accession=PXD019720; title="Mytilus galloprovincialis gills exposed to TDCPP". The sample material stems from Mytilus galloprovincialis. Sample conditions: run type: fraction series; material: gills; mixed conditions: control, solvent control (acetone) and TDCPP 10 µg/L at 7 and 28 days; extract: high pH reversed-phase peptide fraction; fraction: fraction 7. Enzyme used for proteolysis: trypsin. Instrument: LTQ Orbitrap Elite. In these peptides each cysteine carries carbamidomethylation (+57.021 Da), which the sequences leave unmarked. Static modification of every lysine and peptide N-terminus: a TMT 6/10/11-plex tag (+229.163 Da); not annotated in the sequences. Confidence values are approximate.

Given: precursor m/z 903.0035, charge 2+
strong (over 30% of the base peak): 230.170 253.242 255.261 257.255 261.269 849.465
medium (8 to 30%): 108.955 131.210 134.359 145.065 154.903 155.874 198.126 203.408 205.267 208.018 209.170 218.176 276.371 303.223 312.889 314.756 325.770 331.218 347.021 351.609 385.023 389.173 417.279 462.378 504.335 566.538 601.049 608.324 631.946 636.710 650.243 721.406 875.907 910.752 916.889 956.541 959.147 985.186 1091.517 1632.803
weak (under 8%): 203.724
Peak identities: {"intact tag": 230.170, "a(1)": 303.223, "b(1)": 331.218, "y(2)": 504.335, "b(3)": 608.324, "b(4)": 721.406, "b(5)": 849.465, "y(6)": 956.541}
Possible sequences: {"TYNLQYAAFQK": "very strong, 99%"}
Modified residues: only the fixed ones
Calculated monoisotopic mass: 1803.9925 Da
Intensity explained: 23%
Backbone bonds with an ion: 5 of 10
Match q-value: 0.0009